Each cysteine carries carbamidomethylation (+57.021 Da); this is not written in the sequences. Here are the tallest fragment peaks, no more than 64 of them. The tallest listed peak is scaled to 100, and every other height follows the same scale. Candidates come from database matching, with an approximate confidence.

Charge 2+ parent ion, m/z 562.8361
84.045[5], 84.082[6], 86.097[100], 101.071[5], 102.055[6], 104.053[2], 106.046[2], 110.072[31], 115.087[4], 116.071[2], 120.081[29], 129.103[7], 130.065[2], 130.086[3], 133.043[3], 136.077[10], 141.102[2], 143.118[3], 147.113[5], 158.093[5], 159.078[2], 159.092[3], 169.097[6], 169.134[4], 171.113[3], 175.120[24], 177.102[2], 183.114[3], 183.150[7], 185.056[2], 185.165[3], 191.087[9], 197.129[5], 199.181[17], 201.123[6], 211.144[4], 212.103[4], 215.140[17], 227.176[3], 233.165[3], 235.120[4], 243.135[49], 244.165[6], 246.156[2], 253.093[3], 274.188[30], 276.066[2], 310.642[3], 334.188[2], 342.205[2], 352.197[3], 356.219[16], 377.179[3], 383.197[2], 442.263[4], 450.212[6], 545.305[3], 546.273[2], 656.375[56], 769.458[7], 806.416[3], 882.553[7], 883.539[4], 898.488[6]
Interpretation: LELLPAVDVR
Reliability: confident
Modified residues: none
Backbone bonds with an ion: 5 of 9
Protein: Phosphoribosyl isomerase A (priA1, A0ABY3Z9H4)
Residues: 4-13
Species: Streptomyces rimosus
Measured neutral mass: 1123.658 Da
Peak labels:
* 84.045 = imm E-H2O
* 86.097 = imm L/I
* 102.055 = imm E
* 141.102 = int PA-CO
* 143.118 = int AV-CO
* 158.093 = y1-NH3
* 169.097 = int PA
* 171.113 = int AV
* 175.120 = y1
* 183.150 = int LP-CO
* 199.181 = int LL-CO
* 211.144 = int LP
* 215.140 = a2
* 227.176 = int LL
* 243.135 = b2
* 274.188 = y2
* 356.219 = b3
* 383.197 = int PAVD
* 656.375 = y6
* 769.458 = y7

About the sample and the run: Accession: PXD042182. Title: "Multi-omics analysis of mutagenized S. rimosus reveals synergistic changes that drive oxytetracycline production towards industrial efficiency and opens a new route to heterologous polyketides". The origin of the sample is Streptomyces rimosus subsp. rimosus. Recorded for this sample: material: cells. Digestion protease: trypsin. Mass spectrometer: Q Exactive HF. Fragment peaks have been charge-reduced to 1+ wherever their charge could be determined.